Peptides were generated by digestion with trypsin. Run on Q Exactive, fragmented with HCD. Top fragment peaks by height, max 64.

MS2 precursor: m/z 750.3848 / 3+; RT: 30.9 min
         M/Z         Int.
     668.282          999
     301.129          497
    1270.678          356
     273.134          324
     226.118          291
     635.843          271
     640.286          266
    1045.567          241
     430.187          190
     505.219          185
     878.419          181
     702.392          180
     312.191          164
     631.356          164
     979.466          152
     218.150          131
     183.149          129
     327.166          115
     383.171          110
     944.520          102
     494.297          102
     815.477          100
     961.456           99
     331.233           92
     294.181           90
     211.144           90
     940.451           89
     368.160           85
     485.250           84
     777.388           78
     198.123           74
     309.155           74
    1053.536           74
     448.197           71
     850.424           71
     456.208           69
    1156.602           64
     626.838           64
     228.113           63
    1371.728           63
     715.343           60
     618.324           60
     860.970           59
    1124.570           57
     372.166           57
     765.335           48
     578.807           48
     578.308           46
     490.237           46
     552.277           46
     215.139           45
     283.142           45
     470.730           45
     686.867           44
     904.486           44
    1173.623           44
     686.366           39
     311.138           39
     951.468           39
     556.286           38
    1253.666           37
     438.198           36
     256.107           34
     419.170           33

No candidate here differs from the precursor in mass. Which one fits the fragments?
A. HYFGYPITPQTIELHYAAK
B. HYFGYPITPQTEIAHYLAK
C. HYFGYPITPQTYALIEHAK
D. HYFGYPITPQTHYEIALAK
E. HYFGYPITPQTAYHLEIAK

The answer is B, HYFGYPITPQTEIAHYLAK. Series b and y, matched ions: 18 for A, 22 for B, 17 for C, 18 for D and 18 for E.

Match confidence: 0.99
Fragment ions:
- internal-PI-CO, 183.15
- internal-PQ-CO, 198.12
- internal-PI, 211.14
- internal-IT, 215.14
- y_2, 218.15
- internal-PQ, 226.12
- a_2, 273.13
- internal-YF-CO, 283.14
- internal-PIT-H2O, 294.18
- b_2, 301.13
- internal-TPQ-H2O, 309.16
- internal-YF, 311.14
- internal-PIT, 312.19
- internal-TPQ, 327.17
- y_3, 331.23
- internal-YFG, 368.16
- internal-AHY, 372.17
- b_6^2, 383.17
- b_3-H2O, 430.19
- b_3, 448.20
- internal-PQTE, 456.21
- internal-IAHY, 485.25
- b_8^2, 490.24
- y_4, 494.30
- b_4, 505.22
- y_10-H2O^2, 578.31
- y_10-NH3^2, 578.81
- y_11-H2O^2, 626.84
- y_5, 631.36
- y_11^2, 635.84
- a_5, 640.29
- b_5, 668.28
- y_12^2, 686.37
- y_12^2 iso1, 686.87
- y_6, 702.39
- b_6, 765.34
- y_7, 815.48
- a_7, 850.42
- b_7, 878.42
- y_8, 944.52
- a_8, 951.47
- b_8-H2O, 961.46
- b_8, 979.47
- y_9, 1045.57
- y_10-NH3, 1156.60
- y_10, 1173.62
- y_11, 1270.68
- y_12, 1371.73